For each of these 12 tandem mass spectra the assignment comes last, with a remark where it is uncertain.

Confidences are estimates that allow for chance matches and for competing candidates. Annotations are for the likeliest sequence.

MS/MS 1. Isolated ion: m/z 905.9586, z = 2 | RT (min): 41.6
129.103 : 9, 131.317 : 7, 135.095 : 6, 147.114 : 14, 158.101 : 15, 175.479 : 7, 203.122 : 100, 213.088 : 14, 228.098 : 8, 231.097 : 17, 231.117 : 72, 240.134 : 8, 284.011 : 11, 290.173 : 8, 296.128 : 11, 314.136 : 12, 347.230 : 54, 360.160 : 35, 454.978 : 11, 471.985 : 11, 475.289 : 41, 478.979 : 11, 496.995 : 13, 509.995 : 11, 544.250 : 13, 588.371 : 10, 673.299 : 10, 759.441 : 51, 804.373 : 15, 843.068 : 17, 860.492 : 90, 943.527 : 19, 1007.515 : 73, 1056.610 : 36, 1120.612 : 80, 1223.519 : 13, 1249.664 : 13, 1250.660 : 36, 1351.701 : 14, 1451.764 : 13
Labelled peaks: 129.103 y1-H2O; 147.114 y1; 203.122 a2; 213.088 ET-H2O internal; 231.097 ET internal; 231.117 b2; 347.230 y3; 360.160 b3; 475.289 y4; 544.250 b5-H2O; 588.371 y5; 673.299 b6-H2O; 759.441 y7; 804.373 b7; 860.492 y8; 943.527 y9-CH4SO; 1007.515 y9; 1056.610 y10-CH4SO; 1120.612 y10; 1223.519 b11; 1249.664 y11; 1451.764 y13
Rank 1: MVETTELM(ox)TGNIQSLK, probability 0.99
Precursor neutral mass: 1809.903 Da

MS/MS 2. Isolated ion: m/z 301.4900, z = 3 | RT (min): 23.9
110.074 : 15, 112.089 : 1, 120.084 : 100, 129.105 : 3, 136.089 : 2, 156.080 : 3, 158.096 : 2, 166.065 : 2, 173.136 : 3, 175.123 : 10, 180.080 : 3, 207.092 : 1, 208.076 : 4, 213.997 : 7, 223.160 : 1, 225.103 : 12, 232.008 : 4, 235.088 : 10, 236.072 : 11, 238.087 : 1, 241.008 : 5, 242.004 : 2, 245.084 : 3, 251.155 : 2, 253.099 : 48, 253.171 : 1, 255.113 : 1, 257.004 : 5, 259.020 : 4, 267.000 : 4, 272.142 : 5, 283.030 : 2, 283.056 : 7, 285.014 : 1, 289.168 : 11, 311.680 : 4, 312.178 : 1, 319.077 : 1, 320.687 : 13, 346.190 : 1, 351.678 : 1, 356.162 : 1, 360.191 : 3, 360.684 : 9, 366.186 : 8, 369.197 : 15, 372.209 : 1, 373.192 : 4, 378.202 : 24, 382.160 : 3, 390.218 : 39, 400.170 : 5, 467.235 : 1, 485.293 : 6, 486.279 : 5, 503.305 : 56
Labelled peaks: 110.074 Imm-H; 120.084 Imm-F; 158.096 y1-NH3; 311.680 y5-H2O^2; 356.162 b6-NH3^2; 485.293 y4-H2O
Rank 1: FDHLTNR, probability 0.60
Precursor neutral mass: 901.448 Da

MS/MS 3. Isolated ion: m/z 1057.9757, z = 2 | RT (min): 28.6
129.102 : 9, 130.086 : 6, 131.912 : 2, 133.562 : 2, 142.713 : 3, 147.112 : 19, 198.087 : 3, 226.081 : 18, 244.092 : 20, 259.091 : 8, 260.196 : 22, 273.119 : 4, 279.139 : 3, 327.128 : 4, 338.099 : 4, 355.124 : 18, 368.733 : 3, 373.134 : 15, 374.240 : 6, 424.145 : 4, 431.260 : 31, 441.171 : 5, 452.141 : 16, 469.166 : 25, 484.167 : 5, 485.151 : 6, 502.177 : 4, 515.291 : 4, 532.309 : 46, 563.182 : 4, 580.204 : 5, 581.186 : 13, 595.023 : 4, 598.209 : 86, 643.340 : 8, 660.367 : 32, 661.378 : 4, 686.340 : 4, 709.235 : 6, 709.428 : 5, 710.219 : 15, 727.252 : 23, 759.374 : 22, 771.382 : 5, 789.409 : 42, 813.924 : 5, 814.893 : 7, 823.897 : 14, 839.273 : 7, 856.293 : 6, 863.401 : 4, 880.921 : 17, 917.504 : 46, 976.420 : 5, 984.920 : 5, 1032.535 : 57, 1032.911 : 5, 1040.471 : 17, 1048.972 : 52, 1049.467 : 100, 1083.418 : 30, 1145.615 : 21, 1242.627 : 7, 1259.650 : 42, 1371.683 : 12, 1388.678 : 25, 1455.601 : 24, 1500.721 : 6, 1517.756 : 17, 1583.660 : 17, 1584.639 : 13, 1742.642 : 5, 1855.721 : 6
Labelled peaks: 129.102 y1-H2O; 130.086 y1-NH3; 147.112 y1; 198.087 a2; 226.081 b2; 244.092 NE internal; 259.091 EE internal; 260.196 y2; 273.119 TGN internal; 327.128 a3; 338.099 b3-NH3; 355.124 b3; 373.134 ENE internal; 374.240 y3; 431.260 y4; 441.171 a4; 452.141 b4-NH3; 469.166 b4; 502.177 ENEE internal; 532.309 y5; 580.204 b5-H2O; 581.186 b5-NH3; 598.209 b5; 643.340 y6-NH3; 660.367 y6; 686.340 y12-NH3^2; 709.235 b6-H2O; 710.219 b6-NH3; 727.252 b6; 759.374 y13^2; 789.409 y7; 814.893 y14-H2O^2; 823.897 y14^2; 839.273 b7-NH3; 856.293 b7; 880.921 y15^2; 917.504 y8; 976.420 b17-NH3^2; 984.920 b17^2; 1032.535 y9; 1048.972 precursor-H2O^2; 1049.467 precursor-NH3^2; 1083.418 b9; 1145.615 y10; 1242.627 y11-NH3; 1259.650 y11; 1371.683 y12-NH3; 1455.601 b12; 1500.721 y13-NH3; 1517.756 y13; 1583.660 b13
Rank 1: (pyro)-QNENEEENLDKEQTGNLK, probability 0.99
Precursor neutral mass: 2113.937 Da

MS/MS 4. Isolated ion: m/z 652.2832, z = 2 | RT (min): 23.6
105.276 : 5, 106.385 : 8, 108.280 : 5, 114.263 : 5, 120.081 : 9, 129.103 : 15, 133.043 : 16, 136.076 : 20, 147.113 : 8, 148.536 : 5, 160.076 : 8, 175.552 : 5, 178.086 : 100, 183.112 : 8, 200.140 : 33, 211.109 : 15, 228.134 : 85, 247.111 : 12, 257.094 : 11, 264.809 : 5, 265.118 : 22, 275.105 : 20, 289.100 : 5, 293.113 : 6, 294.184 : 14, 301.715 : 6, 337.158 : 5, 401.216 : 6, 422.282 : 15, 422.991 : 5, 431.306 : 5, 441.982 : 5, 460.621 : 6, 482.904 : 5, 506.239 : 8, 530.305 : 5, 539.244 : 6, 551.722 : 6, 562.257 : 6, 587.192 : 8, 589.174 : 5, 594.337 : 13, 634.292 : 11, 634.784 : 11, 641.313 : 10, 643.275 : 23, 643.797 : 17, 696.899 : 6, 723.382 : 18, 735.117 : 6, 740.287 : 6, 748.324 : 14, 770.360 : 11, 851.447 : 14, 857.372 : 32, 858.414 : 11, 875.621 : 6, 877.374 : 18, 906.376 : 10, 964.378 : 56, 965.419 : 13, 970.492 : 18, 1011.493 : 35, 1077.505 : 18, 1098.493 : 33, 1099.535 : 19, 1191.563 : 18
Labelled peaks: 120.081 Imm-F; 129.103 y1-H2O; 133.043 Imm-C(cam); 136.076 Imm-Y; 147.113 y1; 178.086 a1; 265.118 a2; 275.105 b2-H2O; 293.113 b2; 294.184 y2; 422.282 y3; 506.239 y8^2; 594.337 y5; 643.275 precursor-H2O^2; 723.382 y6; 851.447 y7; 1098.493 y9
Rank 1: (ac)-YSC(cam)QEGDKFK, probability 0.99
Precursor neutral mass: 1302.552 Da

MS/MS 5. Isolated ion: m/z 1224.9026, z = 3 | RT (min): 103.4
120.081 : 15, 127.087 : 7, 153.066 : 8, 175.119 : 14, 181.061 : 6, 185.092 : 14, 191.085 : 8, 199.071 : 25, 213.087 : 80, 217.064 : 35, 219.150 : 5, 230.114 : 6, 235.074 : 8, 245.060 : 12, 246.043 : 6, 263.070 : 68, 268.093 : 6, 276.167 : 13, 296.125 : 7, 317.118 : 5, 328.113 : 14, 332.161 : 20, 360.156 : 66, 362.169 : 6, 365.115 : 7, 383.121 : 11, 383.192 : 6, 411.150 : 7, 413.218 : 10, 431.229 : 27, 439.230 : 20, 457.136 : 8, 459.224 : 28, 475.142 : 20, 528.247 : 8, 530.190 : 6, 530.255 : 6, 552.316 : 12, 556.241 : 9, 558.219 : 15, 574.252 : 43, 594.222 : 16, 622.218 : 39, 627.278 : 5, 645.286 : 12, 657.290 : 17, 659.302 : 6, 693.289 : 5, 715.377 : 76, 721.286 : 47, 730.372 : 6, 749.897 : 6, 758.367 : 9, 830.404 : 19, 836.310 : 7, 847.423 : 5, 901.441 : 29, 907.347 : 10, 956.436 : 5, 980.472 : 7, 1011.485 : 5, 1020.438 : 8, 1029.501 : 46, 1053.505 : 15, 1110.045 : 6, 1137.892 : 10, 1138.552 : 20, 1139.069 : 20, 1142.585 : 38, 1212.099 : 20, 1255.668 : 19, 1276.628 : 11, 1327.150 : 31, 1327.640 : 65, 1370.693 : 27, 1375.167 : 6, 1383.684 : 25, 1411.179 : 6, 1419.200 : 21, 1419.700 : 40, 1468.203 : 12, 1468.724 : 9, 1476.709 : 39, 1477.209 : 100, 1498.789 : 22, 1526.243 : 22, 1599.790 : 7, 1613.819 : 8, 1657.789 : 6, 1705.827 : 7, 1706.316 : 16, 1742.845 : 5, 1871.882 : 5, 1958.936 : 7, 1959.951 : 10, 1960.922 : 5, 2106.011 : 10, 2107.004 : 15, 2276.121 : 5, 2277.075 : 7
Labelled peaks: 120.081 Imm-F; 175.119 y1; 185.092 DP-CO internal; 199.071 b2-CH4SO; 213.087 DP internal; 235.074 a2; 245.060 b2-H2O; 263.070 b2; 276.167 y2; 296.125 b3-CH4SO; 328.113 DPD internal; 360.156 PDF internal; 362.169 DFV internal; 411.150 b4-CH4SO; 439.230 y3; 457.136 b4-H2O; 459.224 PDFV internal; 552.316 y4; 558.219 b5-CH4SO; 574.252 PDFVD internal; 594.222 a5; 622.218 b5; 645.286 PDFVDA internal; 657.290 b6-CH4SO; 693.289 a6; 715.377 y5; 721.286 b6; 749.897 y12^2; 830.404 y6; 836.310 b7; 901.441 y7; 907.347 b8; 956.436 b9-CH4SO; 1011.485 y8-H2O; 1020.438 b9; 1029.501 y8; 1053.505 y17^2; 1110.045 y18^2; 1138.552 y19^2; 1142.585 y9; 1212.099 y20^2; 1255.668 y10; 1276.628 y21^2; 1327.150 y22^2; 1370.693 y11; 1375.167 y23-NH3^2; 1383.684 y23^2; 1419.200 y24^2; 1419.700 y24^2 isotope; 1468.203 y25-NH3^2; 1476.709 y25^2; 1477.209 y25^2 isotope; 1498.789 y12; 1526.243 y26^2; 1599.790 y27^2; 1613.819 y13; 1705.827 y29^2; 1706.316 y29^2 isotope; 1742.845 y14; 1871.882 y15; 1958.936 y16; 1959.951 y16 isotope; 2106.011 y17; 2107.004 y17 isotope; 2276.121 y19
Rank 1: M(ox)DPDFVDALTEFGIFSEEDKDIIQADYLYTR, probability 0.99
Precursor neutral mass: 3671.686 Da

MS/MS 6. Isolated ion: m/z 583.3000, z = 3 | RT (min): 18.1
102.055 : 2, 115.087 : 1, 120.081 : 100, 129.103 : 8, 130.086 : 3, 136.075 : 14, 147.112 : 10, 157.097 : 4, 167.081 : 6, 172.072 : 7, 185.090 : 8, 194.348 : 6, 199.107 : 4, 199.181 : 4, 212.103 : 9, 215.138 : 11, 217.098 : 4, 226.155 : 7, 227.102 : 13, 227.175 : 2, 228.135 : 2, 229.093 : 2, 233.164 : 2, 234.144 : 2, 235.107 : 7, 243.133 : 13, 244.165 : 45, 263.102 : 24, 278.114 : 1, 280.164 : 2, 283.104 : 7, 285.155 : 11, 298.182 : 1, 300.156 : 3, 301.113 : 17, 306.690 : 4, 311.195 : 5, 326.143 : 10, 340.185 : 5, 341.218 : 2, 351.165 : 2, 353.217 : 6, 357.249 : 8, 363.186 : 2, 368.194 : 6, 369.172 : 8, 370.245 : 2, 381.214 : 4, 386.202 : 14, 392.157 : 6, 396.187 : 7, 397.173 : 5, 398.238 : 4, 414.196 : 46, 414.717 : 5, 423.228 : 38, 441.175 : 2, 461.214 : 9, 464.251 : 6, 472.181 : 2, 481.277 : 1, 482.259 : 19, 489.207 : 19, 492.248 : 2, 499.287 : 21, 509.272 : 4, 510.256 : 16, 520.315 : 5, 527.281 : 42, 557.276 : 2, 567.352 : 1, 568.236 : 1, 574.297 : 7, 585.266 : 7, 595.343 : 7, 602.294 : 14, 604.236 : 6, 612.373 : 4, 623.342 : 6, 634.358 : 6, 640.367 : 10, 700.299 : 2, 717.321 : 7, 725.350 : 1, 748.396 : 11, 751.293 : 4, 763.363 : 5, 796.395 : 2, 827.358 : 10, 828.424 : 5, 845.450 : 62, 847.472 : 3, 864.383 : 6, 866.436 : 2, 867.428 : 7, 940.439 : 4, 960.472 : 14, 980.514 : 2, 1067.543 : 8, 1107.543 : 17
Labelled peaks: 102.055 Imm-E; 120.081 Imm-F; 129.103 y1-H2O; 130.086 y1-NH3; 136.075 Imm-Y; 147.112 y1; 172.072 GN internal; 199.181 LI-CO internal; 212.103 PN internal; 215.138 a2; 226.155 y2-H2O; 227.175 LI internal; 228.135 NL internal; 229.093 NN internal; 235.107 FD-CO internal; 243.133 b2; 244.165 y2; 263.102 FD internal; 278.114 NY internal; 283.104 EGN-H2O internal; 285.155 GNL internal; 300.156 b3; 301.113 EGN internal; 326.143 PNN internal; 341.218 NLI internal; 357.249 y3; 386.202 a4; 392.157 NNY internal; 396.187 b4-H2O; 397.173 b4-NH3; 398.238 GNLI internal; 414.196 b4; 414.717 y7-NH3^2; 423.228 y7^2; 441.175 DPNN internal; 489.207 PNNY internal; 499.287 a5; 509.272 b5-H2O; 510.256 b5-NH3; 520.315 y4; 527.281 b5; 602.294 PNNYL internal; 612.373 a6; 623.342 b6-NH3; 634.358 y5; 640.367 b6; 748.396 y6; 828.424 y7-NH3; 845.450 y7; 960.472 y8; 1107.543 y9
Rank 1: IEGNLIFDPNNYLPK selected as M+1, probability 0.90
Precursor neutral mass: 1746.878 Da (M+1 peak)

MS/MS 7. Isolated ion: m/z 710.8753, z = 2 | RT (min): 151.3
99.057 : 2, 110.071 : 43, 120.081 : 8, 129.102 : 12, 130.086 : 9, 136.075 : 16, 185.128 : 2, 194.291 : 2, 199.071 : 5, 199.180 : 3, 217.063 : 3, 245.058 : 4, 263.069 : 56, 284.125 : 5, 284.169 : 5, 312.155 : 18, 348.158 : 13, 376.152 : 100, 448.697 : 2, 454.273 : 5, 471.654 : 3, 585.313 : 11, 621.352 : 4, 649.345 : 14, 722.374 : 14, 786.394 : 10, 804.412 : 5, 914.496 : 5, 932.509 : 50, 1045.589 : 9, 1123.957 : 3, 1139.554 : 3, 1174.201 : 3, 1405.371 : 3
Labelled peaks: 110.071 Imm-H; 129.102 y1-H2O; 130.086 y1-NH3; 199.071 b2-CH4SO; 245.058 b2-H2O; 263.069 b2; 284.169 y2; 312.155 b3-CH4SO; 348.158 a3; 376.152 b3; 454.273 y4; 585.313 y5; 649.345 PLHMGL internal; 722.374 y6; 932.509 y8; 1045.589 y9
Rank 1: M(ox)DLLPLHMGLHK, probability 0.99
Precursor neutral mass: 1419.736 Da

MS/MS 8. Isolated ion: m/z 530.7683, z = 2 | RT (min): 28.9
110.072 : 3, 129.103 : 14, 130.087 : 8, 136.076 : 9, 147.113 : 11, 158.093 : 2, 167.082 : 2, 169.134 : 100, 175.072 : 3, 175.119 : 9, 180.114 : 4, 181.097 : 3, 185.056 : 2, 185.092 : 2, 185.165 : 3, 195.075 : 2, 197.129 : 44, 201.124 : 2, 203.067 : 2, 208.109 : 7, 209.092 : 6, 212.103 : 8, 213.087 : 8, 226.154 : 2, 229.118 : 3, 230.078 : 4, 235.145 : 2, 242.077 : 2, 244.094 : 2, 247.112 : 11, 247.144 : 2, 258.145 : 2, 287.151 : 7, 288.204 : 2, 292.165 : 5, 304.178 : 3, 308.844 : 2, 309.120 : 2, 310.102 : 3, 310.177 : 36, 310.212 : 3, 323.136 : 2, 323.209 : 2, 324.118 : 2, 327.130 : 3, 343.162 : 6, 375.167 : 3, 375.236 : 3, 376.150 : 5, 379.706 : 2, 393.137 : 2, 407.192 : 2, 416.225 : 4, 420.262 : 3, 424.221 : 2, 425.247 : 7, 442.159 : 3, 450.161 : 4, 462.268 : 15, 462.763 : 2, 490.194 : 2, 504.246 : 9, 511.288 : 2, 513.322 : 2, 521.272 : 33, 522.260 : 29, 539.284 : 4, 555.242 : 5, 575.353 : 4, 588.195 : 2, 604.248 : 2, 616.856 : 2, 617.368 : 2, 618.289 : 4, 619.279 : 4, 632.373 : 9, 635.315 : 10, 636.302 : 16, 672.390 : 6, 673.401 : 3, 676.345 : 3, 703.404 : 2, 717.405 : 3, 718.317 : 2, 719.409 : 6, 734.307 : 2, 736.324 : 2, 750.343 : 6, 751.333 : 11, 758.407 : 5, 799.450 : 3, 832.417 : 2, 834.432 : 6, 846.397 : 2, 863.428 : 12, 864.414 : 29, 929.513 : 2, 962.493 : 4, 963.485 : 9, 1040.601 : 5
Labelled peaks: 129.103 y1-H2O; 130.087 y1-NH3; 136.076 Imm-Y; 147.113 y1; 169.134 a2; 185.092 PN(deam)-CO internal; 197.129 b2; 201.124 ID-CO internal; 212.103 NP internal; 213.087 PN(deam) internal; 229.118 ID internal; 230.078 DN internal; 292.165 y2-H2O; 310.177 y2; 310.212 b3; 327.130 DNP internal; 343.162 IDN internal; 376.150 PN(deam)Y internal; 407.192 y3-H2O; 425.247 b4; 442.159 DNPN(deam) internal; 490.194 NPN(deam)Y internal; 504.246 y4-H2O; 511.288 a5; 521.272 b5-H2O; 522.260 y4; 539.284 b5; 619.279 y5-NH3; 636.302 y5; 734.307 y6-NH3; 751.333 y6; 846.397 y7-H2O; 864.414 y7; 963.485 y8
Rank 1: PVIDNPN(deam)YK, probability 0.85; or PVIDN(deam)PNYK, probability 0.10
Precursor neutral mass: 1059.522 Da

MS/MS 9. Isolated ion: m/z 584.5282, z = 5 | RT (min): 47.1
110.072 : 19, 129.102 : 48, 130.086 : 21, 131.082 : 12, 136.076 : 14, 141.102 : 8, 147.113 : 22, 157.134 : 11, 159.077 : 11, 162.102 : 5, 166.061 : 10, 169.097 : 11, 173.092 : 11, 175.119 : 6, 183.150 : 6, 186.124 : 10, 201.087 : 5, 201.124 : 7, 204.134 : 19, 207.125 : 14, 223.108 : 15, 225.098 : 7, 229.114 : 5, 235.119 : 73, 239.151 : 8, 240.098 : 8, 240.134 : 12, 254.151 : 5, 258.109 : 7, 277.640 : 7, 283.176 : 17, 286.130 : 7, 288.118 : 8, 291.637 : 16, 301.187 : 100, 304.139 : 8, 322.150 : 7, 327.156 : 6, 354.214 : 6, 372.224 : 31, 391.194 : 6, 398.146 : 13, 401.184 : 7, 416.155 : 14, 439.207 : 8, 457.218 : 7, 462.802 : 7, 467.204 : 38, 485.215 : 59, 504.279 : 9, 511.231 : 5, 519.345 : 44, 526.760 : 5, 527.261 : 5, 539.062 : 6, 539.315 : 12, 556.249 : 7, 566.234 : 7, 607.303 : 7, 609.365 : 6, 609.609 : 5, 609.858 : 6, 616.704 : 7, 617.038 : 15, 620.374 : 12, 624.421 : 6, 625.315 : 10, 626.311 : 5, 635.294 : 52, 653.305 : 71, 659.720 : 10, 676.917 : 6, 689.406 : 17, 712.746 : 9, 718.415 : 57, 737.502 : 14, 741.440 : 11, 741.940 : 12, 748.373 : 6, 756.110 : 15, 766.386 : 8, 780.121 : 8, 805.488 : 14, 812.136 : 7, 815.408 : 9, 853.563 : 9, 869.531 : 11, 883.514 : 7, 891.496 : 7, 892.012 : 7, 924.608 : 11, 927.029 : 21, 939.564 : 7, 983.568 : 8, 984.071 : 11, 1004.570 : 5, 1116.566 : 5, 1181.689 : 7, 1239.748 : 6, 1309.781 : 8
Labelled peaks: 110.072 Imm-H; 129.102 y1-H2O; 130.086 y1-NH3; 131.082 SA-CO internal; 136.076 Imm-Y; 141.102 PA-CO internal; 147.113 y1; 159.077 SA internal; 169.097 PA internal; 173.092 AE-CO internal; 186.124 y2-H2O; 201.087 AE internal; 201.124 LS internal; 204.134 y2; 207.125 a2; 225.098 HS internal; 235.119 b2; 240.098 EQ-H2O internal; 258.109 EQ internal; 283.176 y3-H2O; 288.118 SAE internal; 291.637 b5^2; 301.187 y3; 304.139 b3-H2O; 322.150 b3; 327.156 b6^2; 354.214 y4-H2O; 372.224 y4; 457.218 a4; 462.802 y9^2; 467.204 b4-H2O; 485.215 b4; 519.345 y10^2; 620.374 y12^2; 635.294 b6-H2O; 653.305 b6; 676.917 y13^2; 689.406 y19^3; 718.415 y20^3; 741.440 y14^2; 741.940 y14^2 isotope; 748.373 b7-H2O; 756.110 y21^3; 766.386 b7; 805.488 y15^2; 812.136 y23^3; 853.563 y8; 869.531 y16^2; 924.608 y9; 1239.748 y12
Rank 1: PHSYPALSAEQKKELSDIALRIVAPGK, probability 0.98
Precursor neutral mass: 2917.605 Da

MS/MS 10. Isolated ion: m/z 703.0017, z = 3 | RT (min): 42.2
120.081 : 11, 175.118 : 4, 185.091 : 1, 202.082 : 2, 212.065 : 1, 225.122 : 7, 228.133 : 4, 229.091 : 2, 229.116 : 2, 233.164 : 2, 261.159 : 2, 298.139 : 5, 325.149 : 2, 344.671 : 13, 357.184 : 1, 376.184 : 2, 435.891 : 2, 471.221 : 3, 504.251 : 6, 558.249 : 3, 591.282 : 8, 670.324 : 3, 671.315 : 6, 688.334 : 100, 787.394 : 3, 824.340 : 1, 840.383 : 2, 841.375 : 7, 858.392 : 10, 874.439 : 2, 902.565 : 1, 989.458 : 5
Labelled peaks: 120.081 Imm-F; 175.118 y1; 185.091 PS internal; 202.082 NS internal; 225.122 b2-H2O; 228.133 LN internal; 229.091 NN internal; 229.116 LD internal; 233.164 FL-CO internal; 261.159 FL internal; 344.671 y6^2; 376.184 FLD internal; 471.221 b4; 504.251 y4; 558.249 b5; 591.282 y5; 670.324 y6-H2O; 688.334 y6; 840.383 b8-H2O; 858.392 b8; 874.439 y8; 989.458 y9
Rank 1: (ac)-SLNNSSNVFLDSVPSNTNR, probability 0.99
Precursor neutral mass: 2105.983 Da

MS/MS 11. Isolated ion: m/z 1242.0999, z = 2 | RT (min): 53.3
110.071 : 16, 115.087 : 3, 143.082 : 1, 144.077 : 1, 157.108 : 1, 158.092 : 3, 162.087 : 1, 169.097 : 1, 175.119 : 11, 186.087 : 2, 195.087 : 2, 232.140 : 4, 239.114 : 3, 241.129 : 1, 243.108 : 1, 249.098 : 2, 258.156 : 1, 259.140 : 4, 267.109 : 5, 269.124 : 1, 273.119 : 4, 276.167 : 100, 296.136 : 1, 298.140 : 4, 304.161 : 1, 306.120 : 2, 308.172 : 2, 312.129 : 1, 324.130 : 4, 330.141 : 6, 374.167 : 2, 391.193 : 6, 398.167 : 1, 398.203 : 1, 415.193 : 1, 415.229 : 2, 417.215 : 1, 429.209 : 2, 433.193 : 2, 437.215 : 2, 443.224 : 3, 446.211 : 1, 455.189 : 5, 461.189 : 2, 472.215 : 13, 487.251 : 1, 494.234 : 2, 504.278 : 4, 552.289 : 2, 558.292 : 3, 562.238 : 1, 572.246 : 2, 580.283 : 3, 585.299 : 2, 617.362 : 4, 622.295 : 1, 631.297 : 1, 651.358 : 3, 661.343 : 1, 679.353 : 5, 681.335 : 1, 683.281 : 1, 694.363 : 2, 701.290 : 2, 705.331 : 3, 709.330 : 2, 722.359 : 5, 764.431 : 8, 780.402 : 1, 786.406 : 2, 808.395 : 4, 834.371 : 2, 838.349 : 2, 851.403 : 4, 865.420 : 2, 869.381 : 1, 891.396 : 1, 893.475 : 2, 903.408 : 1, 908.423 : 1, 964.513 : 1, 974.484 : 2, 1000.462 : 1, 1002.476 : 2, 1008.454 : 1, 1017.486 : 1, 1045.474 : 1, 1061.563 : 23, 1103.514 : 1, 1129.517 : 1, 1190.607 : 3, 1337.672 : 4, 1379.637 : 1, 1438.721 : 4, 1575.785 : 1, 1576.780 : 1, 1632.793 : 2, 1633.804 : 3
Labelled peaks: 110.071 Imm-H; 115.087 a1; 143.082 b1; 157.108 y1-H2O; 158.092 y1-NH3; 169.097 PA internal; 175.119 y1; 186.087 GQ internal; 195.087 GH internal; 239.114 HT internal; 243.108 GQG internal; 249.098 HE-H2O internal; 258.156 y2-H2O; 259.140 a3; 267.109 HE internal; 269.124 b3-H2O; 273.119 SGQ internal; 276.167 y2; 296.136 GHT internal; 298.140 EPA internal; 306.120 HEG-H2O internal; 308.172 GLH internal; 324.130 HEG internal; 330.141 SGQG internal; 374.167 y3-NH3; 391.193 y3; 398.167 b4-NH3; 415.193 b4; 437.215 GLHE internal; 455.189 b5-NH3; 461.189 HEGH internal; 472.215 b5; 487.251 y4-NH3; 504.278 y4; 558.292 PAEFI internal; 585.299 b6; 617.362 y5; 694.363 a7; 705.331 b7-NH3; 722.359 b7; 764.431 y6; 808.395 y14-NH3^2; 834.371 b8-NH3; 851.403 b8; 891.396 b9-NH3; 893.475 y7; 908.423 b9; 964.513 y8; 1017.486 a10; 1045.474 b10; 1061.563 y9; 1190.607 y10; 1337.672 y11; 1438.721 y12; 1575.785 y13; 1576.780 y13 isotope; 1632.793 y14; 1633.804 y14 isotope
Rank 1: (carb)-VSGQGLHEGHTFEPAEFIIDTR, probability 0.99
Precursor neutral mass: 2482.185 Da

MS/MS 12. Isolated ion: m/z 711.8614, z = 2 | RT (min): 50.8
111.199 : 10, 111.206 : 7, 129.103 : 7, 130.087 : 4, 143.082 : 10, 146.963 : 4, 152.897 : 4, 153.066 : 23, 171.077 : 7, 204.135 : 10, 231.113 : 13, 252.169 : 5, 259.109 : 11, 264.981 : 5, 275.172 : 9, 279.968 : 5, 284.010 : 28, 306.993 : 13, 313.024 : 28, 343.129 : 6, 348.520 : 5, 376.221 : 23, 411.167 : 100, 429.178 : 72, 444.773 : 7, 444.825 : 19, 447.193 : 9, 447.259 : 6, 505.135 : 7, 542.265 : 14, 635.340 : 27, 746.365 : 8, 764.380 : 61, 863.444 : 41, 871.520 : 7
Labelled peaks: 129.103 y1-H2O; 130.087 y1-NH3; 204.135 y2; 231.113 a2; 259.109 b2; 275.172 y3; 376.221 y4; 429.178 b4-H2O; 447.193 b4; 447.259 y5; 542.265 b5-H2O; 635.340 y7; 746.365 y8-H2O; 764.380 y8; 863.444 y9
Rank 1: (pyro)-QFSTLVESTATAGK, probability 0.99
Precursor neutral mass: 1421.708 Da

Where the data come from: Species of origin: Homo sapiens. Proteolysis was carried out with trypsin. The method of fragmentation was HCD.